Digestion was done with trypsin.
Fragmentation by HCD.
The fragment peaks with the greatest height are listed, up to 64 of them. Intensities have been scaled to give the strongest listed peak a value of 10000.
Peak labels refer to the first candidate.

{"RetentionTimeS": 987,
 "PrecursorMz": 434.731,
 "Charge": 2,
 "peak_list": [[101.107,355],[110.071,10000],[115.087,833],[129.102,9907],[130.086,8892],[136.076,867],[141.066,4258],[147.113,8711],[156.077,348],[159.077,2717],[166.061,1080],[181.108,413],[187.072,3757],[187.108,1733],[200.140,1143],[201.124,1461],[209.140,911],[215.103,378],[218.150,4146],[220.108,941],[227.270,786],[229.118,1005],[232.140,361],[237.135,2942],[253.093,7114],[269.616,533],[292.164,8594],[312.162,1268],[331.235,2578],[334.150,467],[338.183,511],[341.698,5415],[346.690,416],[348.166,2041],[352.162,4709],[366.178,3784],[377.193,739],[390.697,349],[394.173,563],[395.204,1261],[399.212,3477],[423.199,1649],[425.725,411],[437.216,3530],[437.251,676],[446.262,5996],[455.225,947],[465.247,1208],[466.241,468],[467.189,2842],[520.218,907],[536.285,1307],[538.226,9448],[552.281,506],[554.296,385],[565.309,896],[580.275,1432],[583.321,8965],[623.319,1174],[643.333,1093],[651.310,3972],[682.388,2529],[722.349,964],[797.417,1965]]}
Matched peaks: K immonium at 101.107, H immonium at 110.071, y1-18 at 129.102, y1-17 at 130.086, y1 at 147.113, a2 at 159.077, b2 at 187.072, internal DV-28 at 187.108, y2-18 at 200.140, y2-17 at 201.124, internal VH-28 at 209.140, internal DV at 215.103, y2 at 218.150, internal DI at 229.118, internal VH at 237.135, internal HD at 253.093, b5^2+ at 269.616, y5^2+ at 292.164, y3 at 331.235, y6^2+ at 341.698, internal DVH at 352.162, internal HDI at 366.178, y7-17^2+ at 390.697, a4 at 395.204, y7^2+ at 399.212, b4 at 423.199, parent-18^2+ at 425.725, internal HDIA at 437.216, y4 at 446.262, internal VHDI at 465.247, internal DVHD at 467.189, b5-18 at 520.218, b5 at 538.226, y5-18 at 565.309, y5 at 583.321, a6 at 623.319, b6 at 651.310, y6 at 682.388, b7 at 722.349, y7 at 797.417
Assignment: ADVHDIAK (prob. 0.99)
Molecular formula: C37H61N11O13
Calculated monoisotopic mass: 867.4450 Da
Backbone bonds with an ion: 7 of 7
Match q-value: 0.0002
Precursor neutral mass: 867.447 Da
Residues whose order the peaks leave open: none